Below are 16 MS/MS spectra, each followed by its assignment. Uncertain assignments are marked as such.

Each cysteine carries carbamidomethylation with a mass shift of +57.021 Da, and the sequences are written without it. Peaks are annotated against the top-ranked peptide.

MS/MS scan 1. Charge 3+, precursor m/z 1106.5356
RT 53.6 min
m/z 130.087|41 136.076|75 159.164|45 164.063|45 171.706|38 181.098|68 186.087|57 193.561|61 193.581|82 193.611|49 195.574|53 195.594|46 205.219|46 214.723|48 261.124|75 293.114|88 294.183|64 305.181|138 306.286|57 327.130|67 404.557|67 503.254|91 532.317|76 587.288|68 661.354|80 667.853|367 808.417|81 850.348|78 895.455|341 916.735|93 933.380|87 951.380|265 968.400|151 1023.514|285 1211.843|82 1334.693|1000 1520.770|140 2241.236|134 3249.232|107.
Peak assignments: [(130.087, "y1-17"), (136.076, "imm(Y)"), (186.087, "internal-GQ"), (261.124, "internal-PY"), (293.114, "b2"), (305.181, "y3"), (503.254, "y9-18(2+)"), (532.317, "y5"), (661.354, "y6"), (667.853, "y12(2+)"), (808.417, "y7"), (895.455, "y8"), (951.380, "b8-17"), (968.400, "b8"), (1023.514, "y9"), (1334.693, "y12")]
Proposed sequence: YENSPEFTPYLETNLGQPTIQSFEQVGTK [strong, 90%]
Chemical formula: C149H221N35O51
Order not shown by the fragments: Y1-E2, N3-T8, P9-Q17, P18-I20, Q25-V26, G27-K29

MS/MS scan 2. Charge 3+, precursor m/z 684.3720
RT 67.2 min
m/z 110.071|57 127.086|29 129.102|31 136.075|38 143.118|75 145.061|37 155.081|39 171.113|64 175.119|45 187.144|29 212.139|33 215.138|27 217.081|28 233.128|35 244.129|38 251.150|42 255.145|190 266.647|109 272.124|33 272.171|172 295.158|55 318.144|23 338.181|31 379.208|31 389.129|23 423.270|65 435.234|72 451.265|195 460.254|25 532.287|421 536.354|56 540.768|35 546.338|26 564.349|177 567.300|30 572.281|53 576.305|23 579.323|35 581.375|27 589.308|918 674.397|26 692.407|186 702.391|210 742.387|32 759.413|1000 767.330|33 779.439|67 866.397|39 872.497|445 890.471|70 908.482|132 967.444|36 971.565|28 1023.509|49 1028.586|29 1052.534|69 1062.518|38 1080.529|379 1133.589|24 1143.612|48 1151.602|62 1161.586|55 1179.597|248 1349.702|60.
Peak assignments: [(110.071, "imm(H)"), (127.086, "internal-GP-28"), (136.075, "imm(Y)"), (143.118, "internal-LG-28"), (155.081, "internal-GP"), (171.113, "internal-LG"), (175.119, "y1"), (187.144, "a2"), (215.138, "b2"), (217.081, "internal-SE"), (251.150, "internal-HL"), (255.145, "y2-17"), (266.647, "y4(2+)"), (272.124, "internal-N[Deamidated]GV"), (272.171, "y2"), (295.158, "y5(2+)"), (318.144, "internal-GPY"), (338.181, "internal-TVH"), (379.208, "internal-HLQ"), (389.129, "internal-SEN[Deamidated]G"), (423.270, "a4"), (435.234, "y3"), (451.265, "b4"), (532.287, "y4"), (536.354, "a5"), (540.768, "b10(2+)"), (546.338, "b5-18"), (564.349, "b5"), (572.281, "y5-17"), (589.308, "y5"), (674.397, "b6-18"), (692.407, "b6"), (702.391, "y6"), (742.387, "y7-17"), (759.413, "y7"), (779.439, "b7"), (872.497, "y8"), (890.471, "b17(2+)"), (908.482, "b8"), (971.565, "y9"), (1023.509, "b9"), (1028.586, "y10"), (1052.534, "a10"), (1062.518, "b10-18"), (1080.529, "b10"), (1143.612, "y11"), (1151.602, "a11"), (1161.586, "b11-18"), (1179.597, "b11"), (1349.702, "b13")]
Proposed sequence: ITVHLQSEN[Deamidated]GVLGLGPYPR [very strong, 99%]
Chemical formula: C92H147N25O28
Order not shown by the fragments: I1-T2, V3-H4

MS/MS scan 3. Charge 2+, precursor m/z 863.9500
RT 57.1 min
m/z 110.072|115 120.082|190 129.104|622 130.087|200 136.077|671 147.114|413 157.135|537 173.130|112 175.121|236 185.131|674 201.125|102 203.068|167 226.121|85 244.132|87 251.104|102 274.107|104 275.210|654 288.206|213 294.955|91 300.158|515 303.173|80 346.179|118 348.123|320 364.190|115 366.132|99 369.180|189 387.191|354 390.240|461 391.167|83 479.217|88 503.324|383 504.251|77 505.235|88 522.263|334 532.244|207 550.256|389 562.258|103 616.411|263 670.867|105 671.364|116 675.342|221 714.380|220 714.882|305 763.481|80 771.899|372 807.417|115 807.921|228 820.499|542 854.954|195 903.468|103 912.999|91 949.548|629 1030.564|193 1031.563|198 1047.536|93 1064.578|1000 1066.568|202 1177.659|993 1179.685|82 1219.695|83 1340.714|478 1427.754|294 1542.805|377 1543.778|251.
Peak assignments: [(120.082, "imm(F)"), (129.104, "y1-18"), (130.087, "y1-17"), (136.077, "imm(Y)"), (147.114, "y1"), (157.135, "a2"), (185.131, "b2"), (203.068, "internal-DS"), (244.132, "internal-DK"), (251.104, "internal-SY"), (274.107, "internal-ADS"), (275.210, "y2"), (300.158, "b3"), (346.179, "internal-SYL-18"), (348.123, "internal-DSY-18"), (364.190, "internal-SYL"), (366.132, "internal-DSY"), (369.180, "b4-18"), (387.191, "b4"), (390.240, "y3"), (479.217, "internal-DSYL"), (503.324, "y4"), (522.263, "a5"), (532.244, "b5-18"), (550.256, "b5"), (616.411, "y5"), (670.867, "y11(2+)"), (671.364, "y11(2+) M+1"), (714.380, "y12(2+)"), (714.882, "y12(2+) M+1"), (763.481, "y6"), (771.899, "y13(2+)"), (807.417, "y14(2+)"), (820.499, "y7"), (854.954, "parent-18(2+)"), (949.548, "y8"), (1047.536, "y9-17"), (1064.578, "y9"), (1177.659, "y10"), (1340.714, "y11"), (1427.754, "y12")]
Proposed sequence: LADSYLDEGFLLDKK [very strong, 99%]
Chemical formula: C79H123N17O26
Order not shown by the fragments: none

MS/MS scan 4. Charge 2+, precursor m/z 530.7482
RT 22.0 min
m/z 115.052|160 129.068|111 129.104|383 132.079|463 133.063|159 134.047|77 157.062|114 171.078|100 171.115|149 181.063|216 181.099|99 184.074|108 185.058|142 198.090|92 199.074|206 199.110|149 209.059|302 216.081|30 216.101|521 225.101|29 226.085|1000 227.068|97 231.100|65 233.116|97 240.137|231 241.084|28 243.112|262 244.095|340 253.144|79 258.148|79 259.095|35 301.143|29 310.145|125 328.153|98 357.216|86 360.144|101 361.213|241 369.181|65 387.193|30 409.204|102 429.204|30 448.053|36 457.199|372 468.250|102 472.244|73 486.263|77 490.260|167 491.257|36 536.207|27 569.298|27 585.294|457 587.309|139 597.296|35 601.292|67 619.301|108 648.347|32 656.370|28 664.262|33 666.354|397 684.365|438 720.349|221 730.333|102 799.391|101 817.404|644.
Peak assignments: [(134.047, "y1"), (216.101, "a2"), (226.085, "b2-18"), (227.068, "b2-17"), (233.116, "y2"), (244.095, "b2"), (310.145, "internal-Q[Deamidated]PT-18"), (328.153, "internal-Q[Deamidated]PT"), (357.216, "internal-EKV"), (360.144, "internal-TEE"), (361.213, "y3"), (369.181, "internal-EEK-18"), (387.193, "internal-EEK"), (409.204, "y7(2+)"), (457.199, "internal-Q[Deamidated]PTE"), (472.244, "y4-18"), (486.263, "internal-EEKV"), (490.260, "y4"), (585.294, "internal-PTEEK"), (601.292, "y5-18"), (619.301, "y5"), (684.365, "internal-PTEEKV"), (720.349, "y6"), (799.391, "y7-18"), (817.404, "y7")]
Proposed sequence: NQ[Deamidated]PTEEKVD [weak, 55%]; else N[Deamidated]QPTEEKVD [weak, 40%]
The peaks do not settle the modification site.

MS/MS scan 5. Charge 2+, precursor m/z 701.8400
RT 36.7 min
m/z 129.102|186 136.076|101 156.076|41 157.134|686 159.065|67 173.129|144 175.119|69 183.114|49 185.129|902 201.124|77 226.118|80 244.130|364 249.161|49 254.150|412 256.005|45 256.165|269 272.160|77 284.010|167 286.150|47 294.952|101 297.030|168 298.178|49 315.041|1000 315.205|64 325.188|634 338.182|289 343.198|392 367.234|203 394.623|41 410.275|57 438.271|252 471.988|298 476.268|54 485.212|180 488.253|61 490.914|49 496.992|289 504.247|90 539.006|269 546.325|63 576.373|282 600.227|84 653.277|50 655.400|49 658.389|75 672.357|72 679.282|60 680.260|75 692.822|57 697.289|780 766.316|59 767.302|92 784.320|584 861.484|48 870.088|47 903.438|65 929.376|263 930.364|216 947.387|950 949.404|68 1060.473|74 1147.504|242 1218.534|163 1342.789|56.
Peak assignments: [(136.076, "imm(Y)"), (157.134, "a2"), (173.129, "internal-SI-28"), (183.114, "internal-SI-18"), (185.129, "b2"), (201.124, "internal-SI"), (254.150, "internal-LAS-18"), (256.165, "b3"), (272.160, "internal-LAS"), (315.205, "a4"), (325.188, "b4-18"), (343.198, "b4"), (438.271, "b5-18"), (485.212, "y4"), (679.282, "y6-18"), (680.260, "y6-17"), (692.822, "parent-18(2+)"), (697.289, "y6"), (766.316, "y7-18"), (767.302, "y7-17"), (784.320, "y7"), (929.376, "y8-18"), (930.364, "y8-17"), (947.387, "y8"), (1060.473, "y9"), (1147.504, "y10"), (1218.534, "y11")]
Proposed sequence: ALASIYSPDHTNN [strong, 90%]
Chemical formula: C60H91N17O22
Order not shown by the fragments: A1-L2, P8-D9, H10-N13

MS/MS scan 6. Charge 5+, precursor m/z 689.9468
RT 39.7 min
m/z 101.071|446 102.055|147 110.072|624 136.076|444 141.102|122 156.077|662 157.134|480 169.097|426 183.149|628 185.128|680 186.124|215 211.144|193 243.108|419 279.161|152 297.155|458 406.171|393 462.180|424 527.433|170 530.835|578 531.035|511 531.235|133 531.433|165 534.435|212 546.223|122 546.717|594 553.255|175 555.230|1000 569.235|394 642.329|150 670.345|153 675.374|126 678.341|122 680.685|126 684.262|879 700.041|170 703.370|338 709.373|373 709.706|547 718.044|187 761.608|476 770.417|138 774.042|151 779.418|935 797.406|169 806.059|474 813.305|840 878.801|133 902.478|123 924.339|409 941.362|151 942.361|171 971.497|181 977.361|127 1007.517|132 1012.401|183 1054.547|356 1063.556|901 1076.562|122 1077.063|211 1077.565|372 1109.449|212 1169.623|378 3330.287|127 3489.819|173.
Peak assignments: [(101.071, "imm(Q)"), (102.055, "imm(E)"), (110.072, "imm(H)"), (136.076, "imm(Y)"), (141.102, "internal-PA-28"), (156.077, "y1"), (157.134, "a2"), (169.097, "internal-PA"), (183.149, "internal-PL-28"), (185.128, "b2"), (211.144, "internal-PL"), (243.108, "y2"), (297.155, "internal-PAQ"), (406.171, "y3"), (462.180, "y7-18(2+)"), (546.223, "y9-18(2+)"), (546.717, "y9-17(2+)"), (555.230, "y9(2+)"), (569.235, "y4"), (684.262, "y5"), (709.373, "b18(3+)"), (709.706, "b18(3+) M+1"), (779.418, "b20(3+)"), (813.305, "y6"), (924.339, "y7-17"), (941.362, "y7"), (942.361, "y7 M+1"), (1012.401, "y8"), (1054.547, "b18-18(2+)"), (1063.556, "b18(2+)"), (1109.449, "y9")]
Proposed sequence: LALEQQQWLHAHHPLHSVPLPAQEDYYSH at M+1 [strong, 90%]
Chemical formula: C158H226N44O44
Order not shown by the fragments: L1-A2, L3-V18, P19-L20

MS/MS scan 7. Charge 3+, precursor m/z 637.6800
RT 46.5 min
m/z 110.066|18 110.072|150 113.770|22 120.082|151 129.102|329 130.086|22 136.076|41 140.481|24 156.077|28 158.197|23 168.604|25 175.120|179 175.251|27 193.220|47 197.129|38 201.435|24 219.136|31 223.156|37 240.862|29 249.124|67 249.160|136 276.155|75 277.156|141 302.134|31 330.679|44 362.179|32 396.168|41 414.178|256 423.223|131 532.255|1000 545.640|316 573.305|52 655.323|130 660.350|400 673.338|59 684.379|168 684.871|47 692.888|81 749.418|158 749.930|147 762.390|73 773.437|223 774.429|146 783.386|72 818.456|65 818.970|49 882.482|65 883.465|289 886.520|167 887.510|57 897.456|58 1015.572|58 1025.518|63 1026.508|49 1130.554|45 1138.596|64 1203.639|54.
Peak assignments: [(110.072, "imm(H)"), (120.082, "imm(F)"), (175.120, "y1"), (249.124, "a2"), (330.679, "y5(2+)"), (396.168, "b3-18"), (414.178, "b3"), (532.255, "y4"), (545.640, "y13(3+)"), (655.323, "b5"), (660.350, "y5"), (684.379, "y11-17(2+)"), (692.888, "y11(2+)"), (773.437, "y6"), (783.386, "b6"), (882.482, "y14(2+)"), (886.520, "y7"), (1015.572, "y8"), (1025.518, "b8"), (1138.596, "b9")]
Proposed sequence: FEHLQQLELIKPMER [very strong, 99%]
Chemical formula: C86H139N23O24S
Order not shown by the fragments: P12-E14

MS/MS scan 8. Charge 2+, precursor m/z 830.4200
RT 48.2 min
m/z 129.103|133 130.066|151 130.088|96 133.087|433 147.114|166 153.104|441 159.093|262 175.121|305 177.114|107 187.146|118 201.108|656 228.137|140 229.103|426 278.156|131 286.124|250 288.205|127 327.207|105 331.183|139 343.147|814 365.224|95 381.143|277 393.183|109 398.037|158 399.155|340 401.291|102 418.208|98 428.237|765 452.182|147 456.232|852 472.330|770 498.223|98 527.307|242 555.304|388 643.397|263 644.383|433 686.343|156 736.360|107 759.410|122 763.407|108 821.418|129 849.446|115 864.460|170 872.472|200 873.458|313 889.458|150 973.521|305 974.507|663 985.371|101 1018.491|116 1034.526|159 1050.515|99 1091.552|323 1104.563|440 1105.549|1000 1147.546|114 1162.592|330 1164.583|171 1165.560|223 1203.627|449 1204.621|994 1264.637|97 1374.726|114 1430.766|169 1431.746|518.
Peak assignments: [(175.121, "y1"), (201.108, "a2"), (228.137, "internal-GGI"), (229.103, "b2"), (286.124, "b3"), (288.205, "y2"), (327.207, "internal-GGIV"), (343.147, "b4"), (401.291, "y3"), (428.237, "a5"), (456.232, "b5"), (472.330, "y4"), (527.307, "a6"), (555.304, "b6"), (644.383, "y6"), (686.343, "b7"), (759.410, "y7"), (821.418, "parent-18(2+)"), (873.458, "y8"), (974.507, "y9"), (1105.549, "y10"), (1204.621, "y11"), (1374.726, "y13"), (1431.746, "y14")]
Proposed sequence: PMGGIVMTNDGN[Deamidated]AILR [very strong, 99%]
Chemical formula: C69H118N20O23S2
Order not shown by the fragments: P1-M2, G11-N12

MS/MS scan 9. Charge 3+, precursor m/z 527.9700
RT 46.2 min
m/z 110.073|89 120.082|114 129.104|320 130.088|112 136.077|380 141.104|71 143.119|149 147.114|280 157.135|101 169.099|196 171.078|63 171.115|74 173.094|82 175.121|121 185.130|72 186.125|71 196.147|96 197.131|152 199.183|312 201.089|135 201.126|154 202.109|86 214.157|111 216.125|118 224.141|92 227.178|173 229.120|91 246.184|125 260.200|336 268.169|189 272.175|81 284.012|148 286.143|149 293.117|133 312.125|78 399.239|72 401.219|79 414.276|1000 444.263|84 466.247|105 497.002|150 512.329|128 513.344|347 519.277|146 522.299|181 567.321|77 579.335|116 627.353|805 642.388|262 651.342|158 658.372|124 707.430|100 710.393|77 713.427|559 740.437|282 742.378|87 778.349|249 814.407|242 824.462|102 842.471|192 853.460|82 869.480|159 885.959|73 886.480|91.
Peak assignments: [(129.104, "y1-18"), (130.088, "y1-17"), (141.104, "internal-PA-28"), (143.119, "internal-GL-28"), (147.114, "y1"), (169.099, "internal-PA"), (171.115, "internal-GL"), (173.094, "internal-EA-28"), (197.131, "internal-VP"), (201.089, "internal-EA"), (201.126, "internal-LD-28"), (229.120, "internal-LD"), (246.184, "y2"), (268.169, "internal-VPA"), (286.143, "internal-GLD"), (399.239, "b4"), (414.276, "y4"), (512.329, "b5"), (513.344, "y5"), (522.299, "parent-17(3+)"), (627.353, "b6"), (642.388, "y6"), (713.427, "y7"), (740.437, "b7"), (824.462, "y8-18"), (842.471, "y8"), (869.480, "b8")]
Proposed sequence: KNVGLDIEAEVPAVK [very strong, 99%]
Chemical formula: C70H120N18O23
Order not shown by the fragments: K1-G4, P12-A13

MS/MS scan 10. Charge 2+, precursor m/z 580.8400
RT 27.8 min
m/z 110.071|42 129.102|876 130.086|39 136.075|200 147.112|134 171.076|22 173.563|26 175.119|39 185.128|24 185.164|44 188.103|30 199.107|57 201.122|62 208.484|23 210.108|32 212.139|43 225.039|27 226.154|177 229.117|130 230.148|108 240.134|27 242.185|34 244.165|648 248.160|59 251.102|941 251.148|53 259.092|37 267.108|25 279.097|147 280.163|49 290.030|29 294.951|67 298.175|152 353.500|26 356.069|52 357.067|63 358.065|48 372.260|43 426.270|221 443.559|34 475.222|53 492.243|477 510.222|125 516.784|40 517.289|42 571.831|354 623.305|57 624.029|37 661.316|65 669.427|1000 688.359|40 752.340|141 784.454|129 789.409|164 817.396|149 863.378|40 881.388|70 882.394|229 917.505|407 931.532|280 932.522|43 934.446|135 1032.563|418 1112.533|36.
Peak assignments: [(129.102, "y1-18"), (130.086, "y1-17"), (147.112, "y1"), (201.122, "internal-SL"), (212.139, "b2-18"), (226.154, "y2-18"), (230.148, "b2"), (242.185, "internal-LK"), (244.165, "y2"), (280.163, "internal-PSL-18"), (298.175, "internal-PSL"), (372.260, "y3"), (426.270, "internal-PSLK"), (475.222, "b4-17"), (492.243, "b4"), (516.784, "y9(2+)"), (517.289, "y9(2+) M+1"), (571.831, "parent-18(2+)"), (669.427, "y6"), (784.454, "y7"), (789.409, "b7"), (917.505, "b8"), (931.532, "y8"), (1032.563, "y9")]
Proposed sequence: KTFDPSLKPK [strong, 90%]
Chemical formula: C54H89N13O15
Order not shown by the fragments: P5-L7

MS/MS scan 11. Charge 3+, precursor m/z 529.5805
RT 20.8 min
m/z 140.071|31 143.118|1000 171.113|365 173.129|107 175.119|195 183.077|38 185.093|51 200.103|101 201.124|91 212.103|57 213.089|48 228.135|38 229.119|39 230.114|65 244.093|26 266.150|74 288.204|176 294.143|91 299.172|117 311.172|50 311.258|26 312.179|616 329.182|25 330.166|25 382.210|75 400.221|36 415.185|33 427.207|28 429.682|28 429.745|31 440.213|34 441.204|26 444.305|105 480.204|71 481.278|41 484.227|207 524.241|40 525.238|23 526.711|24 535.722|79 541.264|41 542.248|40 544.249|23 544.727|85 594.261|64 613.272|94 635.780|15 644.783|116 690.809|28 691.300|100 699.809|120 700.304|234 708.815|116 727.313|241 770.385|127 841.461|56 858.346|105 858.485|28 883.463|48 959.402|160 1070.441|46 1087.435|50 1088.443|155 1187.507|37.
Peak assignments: [(143.118, "a2"), (171.113, "b2"), (173.129, "internal-TV-28"), (175.119, "y1"), (201.124, "internal-TV"), (212.103, "internal-QT-18"), (228.135, "internal-VQ"), (229.119, "internal-VE"), (230.114, "internal-QT"), (244.093, "internal-NE"), (299.172, "b3"), (311.172, "internal-VQT-18"), (312.179, "y2"), (329.182, "internal-VQT"), (330.166, "internal-TVE"), (382.210, "b4-18"), (400.221, "b4"), (427.207, "y3"), (429.682, "y7(2+)"), (480.204, "y8(2+)"), (481.278, "b5-18"), (484.227, "y4"), (535.722, "y9-18(2+)"), (544.727, "y9(2+)"), (594.261, "y10(2+)"), (613.272, "y5"), (635.780, "y11-18(2+)"), (644.783, "y11(2+)"), (699.809, "y12-18(2+)"), (700.304, "y12-17(2+)"), (708.815, "y12(2+)"), (727.313, "y6"), (858.346, "y7"), (959.402, "y8"), (1070.441, "y9-18"), (1088.443, "y9"), (1187.507, "y10")]
Proposed sequence: AVQTVETMNEGDHR [very strong, 99%]
Chemical formula: C63H103N21O25S
Order not shown by the fragments: A1-V2

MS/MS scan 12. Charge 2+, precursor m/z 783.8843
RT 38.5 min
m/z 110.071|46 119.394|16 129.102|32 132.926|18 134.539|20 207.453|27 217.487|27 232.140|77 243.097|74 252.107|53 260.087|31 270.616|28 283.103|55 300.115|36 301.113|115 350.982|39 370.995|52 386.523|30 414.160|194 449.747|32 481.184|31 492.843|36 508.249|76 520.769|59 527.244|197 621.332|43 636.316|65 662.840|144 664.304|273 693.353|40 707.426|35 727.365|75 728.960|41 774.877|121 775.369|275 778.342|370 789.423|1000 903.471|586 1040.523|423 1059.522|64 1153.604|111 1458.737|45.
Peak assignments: [(110.071, "imm(H)"), (232.140, "y2"), (243.097, "b2"), (252.107, "internal-HN"), (283.103, "internal-EGN-18"), (300.115, "b3"), (301.113, "internal-EGN"), (414.160, "b4"), (508.249, "y4"), (520.769, "y9(2+)"), (527.244, "b5"), (621.332, "y5"), (662.840, "y12(2+)"), (664.304, "b6"), (727.365, "y13(2+)"), (774.877, "parent-18(2+)"), (775.369, "parent-17(2+)"), (778.342, "b7"), (789.423, "y7"), (903.471, "y8"), (1040.523, "y9"), (1059.522, "b10"), (1153.604, "y10")]
Proposed sequence: [Acetyl]-AEGNLHNPALFEGR [very strong, 99%]
Chemical formula: C68H103N21O22
Order not shown by the fragments: P8-A9, F11-E12, G13-R14

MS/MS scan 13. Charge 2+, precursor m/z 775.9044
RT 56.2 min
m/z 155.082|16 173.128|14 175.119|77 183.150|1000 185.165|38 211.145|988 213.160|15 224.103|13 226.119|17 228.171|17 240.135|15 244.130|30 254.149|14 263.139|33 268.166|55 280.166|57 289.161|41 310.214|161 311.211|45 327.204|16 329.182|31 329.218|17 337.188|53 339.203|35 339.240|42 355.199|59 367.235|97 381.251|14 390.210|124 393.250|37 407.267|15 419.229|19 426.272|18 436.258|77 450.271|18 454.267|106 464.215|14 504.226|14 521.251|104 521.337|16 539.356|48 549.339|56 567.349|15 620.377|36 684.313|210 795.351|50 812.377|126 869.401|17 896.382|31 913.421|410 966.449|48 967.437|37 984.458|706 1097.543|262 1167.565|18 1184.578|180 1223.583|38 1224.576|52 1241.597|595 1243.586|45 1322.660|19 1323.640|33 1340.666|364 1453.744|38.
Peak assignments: [(175.119, "y1"), (183.150, "a2"), (185.165, "internal-LV-28"), (211.145, "b2"), (213.160, "internal-LV"), (226.119, "internal-VGS-18"), (244.130, "internal-VGS"), (289.161, "y2"), (310.214, "b3"), (329.182, "internal-GSIA"), (339.240, "a4"), (367.235, "b4"), (390.210, "y3"), (426.272, "a5"), (436.258, "b5-18"), (454.267, "b5"), (464.215, "internal-ATQY"), (504.226, "y4-17"), (521.251, "y4"), (539.356, "a6"), (549.339, "b6-18"), (567.349, "b6"), (620.377, "b7-18"), (684.313, "y5"), (795.351, "y6-17"), (812.377, "y6"), (913.421, "y7"), (966.449, "y8-18"), (967.437, "y8-17"), (984.458, "y8"), (1097.543, "y9"), (1184.578, "y10"), (1223.583, "y11-18"), (1224.576, "y11-17"), (1241.597, "y11"), (1322.660, "y12-18"), (1323.640, "y12-17"), (1340.666, "y12"), (1453.744, "y13")]
Proposed sequence: PLVGSIATQYMTNR [very strong, 99%]
Chemical formula: C67H111N19O21S
Order not shown by the fragments: none

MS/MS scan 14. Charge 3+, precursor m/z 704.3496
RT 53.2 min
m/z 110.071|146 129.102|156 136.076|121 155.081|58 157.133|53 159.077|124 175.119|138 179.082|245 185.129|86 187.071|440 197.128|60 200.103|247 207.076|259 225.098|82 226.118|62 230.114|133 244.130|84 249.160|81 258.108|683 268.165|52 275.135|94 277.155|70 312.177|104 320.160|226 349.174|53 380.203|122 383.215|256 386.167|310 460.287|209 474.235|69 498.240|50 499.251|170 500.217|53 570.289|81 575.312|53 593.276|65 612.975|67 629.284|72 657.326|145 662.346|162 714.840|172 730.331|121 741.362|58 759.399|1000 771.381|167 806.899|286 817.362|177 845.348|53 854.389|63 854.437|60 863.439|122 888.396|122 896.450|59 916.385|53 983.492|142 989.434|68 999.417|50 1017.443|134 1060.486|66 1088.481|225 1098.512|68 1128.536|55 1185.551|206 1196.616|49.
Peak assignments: [(110.071, "imm(H)"), (157.133, "internal-LA-28"), (159.077, "internal-DA-28"), (175.119, "y1"), (185.129, "internal-LA"), (187.071, "internal-DA"), (200.103, "internal-GAA"), (225.098, "internal-SH"), (244.130, "internal-DK"), (380.203, "y7(2+)"), (386.167, "b5"), (460.287, "y4"), (499.251, "b6"), (570.289, "b7"), (575.312, "y5"), (593.276, "y11(2+)"), (657.326, "y12(2+)"), (662.346, "y6"), (714.840, "y13(2+)"), (759.399, "y7"), (771.381, "y14(2+)"), (806.899, "y15(2+)"), (854.437, "y16-18(2+)"), (863.439, "y16(2+)"), (896.450, "y8"), (983.492, "y9"), (1098.512, "y10"), (1185.551, "y11")]
Proposed sequence: GGAAQ[Deamidated]LALDKSDSHPSDALTR [very strong, 99%]
Chemical formula: C87H143N27O34
Order not shown by the fragments: G1-Q5, A18-T20

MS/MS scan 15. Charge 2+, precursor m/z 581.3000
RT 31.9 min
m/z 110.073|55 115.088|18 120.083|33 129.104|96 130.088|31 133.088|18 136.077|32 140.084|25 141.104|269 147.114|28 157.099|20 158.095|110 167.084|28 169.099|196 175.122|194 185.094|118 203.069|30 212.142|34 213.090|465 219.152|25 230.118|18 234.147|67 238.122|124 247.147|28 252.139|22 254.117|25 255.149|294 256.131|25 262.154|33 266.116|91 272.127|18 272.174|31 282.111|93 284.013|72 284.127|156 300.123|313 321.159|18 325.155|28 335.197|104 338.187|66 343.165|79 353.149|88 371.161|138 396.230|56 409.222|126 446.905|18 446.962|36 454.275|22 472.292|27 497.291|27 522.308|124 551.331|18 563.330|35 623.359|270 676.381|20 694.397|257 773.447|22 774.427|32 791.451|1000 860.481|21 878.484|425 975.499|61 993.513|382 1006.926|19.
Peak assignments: [(136.077, "imm(Y)"), (141.104, "a2"), (157.099, "internal-SP-28"), (158.095, "y1-17"), (167.084, "internal-SP-18"), (169.099, "b2"), (175.122, "y1"), (185.094, "internal-SP"), (203.069, "internal-DS"), (213.090, "internal-PD"), (256.131, "a3"), (266.116, "b3-18"), (282.111, "internal-PDS-18"), (284.127, "b3"), (300.123, "internal-PDS"), (321.159, "y2-17"), (338.187, "y2"), (343.165, "a4"), (353.149, "b4-18"), (371.161, "b4"), (396.230, "y7(2+)"), (409.222, "y3"), (454.275, "internal-PATLA"), (522.308, "y4"), (623.359, "y5"), (676.381, "y6-18"), (694.397, "y6"), (773.447, "y7-18"), (774.427, "y7-17"), (791.451, "y7"), (860.481, "y8-18"), (878.484, "y8"), (975.499, "y9-18"), (993.513, "y9")]
Proposed sequence: APDSPATLAYR [very strong, 99%]
Chemical formula: C51H80N14O17
Order not shown by the fragments: A1-P2

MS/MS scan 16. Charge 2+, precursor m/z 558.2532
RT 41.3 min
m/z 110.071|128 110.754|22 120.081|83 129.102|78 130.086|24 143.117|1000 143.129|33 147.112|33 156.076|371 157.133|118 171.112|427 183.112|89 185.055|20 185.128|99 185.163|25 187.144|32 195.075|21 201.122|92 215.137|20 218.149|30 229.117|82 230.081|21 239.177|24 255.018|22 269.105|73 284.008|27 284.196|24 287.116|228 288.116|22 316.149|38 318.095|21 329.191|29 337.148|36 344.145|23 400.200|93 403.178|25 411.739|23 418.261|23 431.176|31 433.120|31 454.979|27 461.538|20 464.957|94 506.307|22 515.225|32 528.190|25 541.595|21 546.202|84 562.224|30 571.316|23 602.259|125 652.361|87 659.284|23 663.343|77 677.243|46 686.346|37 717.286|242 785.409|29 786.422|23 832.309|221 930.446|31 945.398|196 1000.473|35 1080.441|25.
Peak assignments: [(110.071, "imm(H)"), (143.117, "a2"), (156.076, "y1"), (171.112, "b2"), (201.122, "internal-LD-28"), (229.117, "internal-LD"), (269.105, "y2-18"), (284.196, "b3"), (287.116, "y2"), (316.149, "internal-SDL"), (344.145, "internal-LDN[Deamidated]"), (400.200, "y3"), (431.176, "internal-LDN[Deamidated]S"), (433.120, "internal-DN[Deamidated]SD"), (515.225, "y4"), (602.259, "y5"), (717.286, "y6"), (832.309, "y7"), (945.398, "y8")]
Proposed sequence: AVLDN[Deamidated]SDLMH [very strong, 99%]
Chemical formula: C46H74N12O18S
Order not shown by the fragments: A1-V2

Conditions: The sample comes from Homo sapiens. Dissociation method: HCD.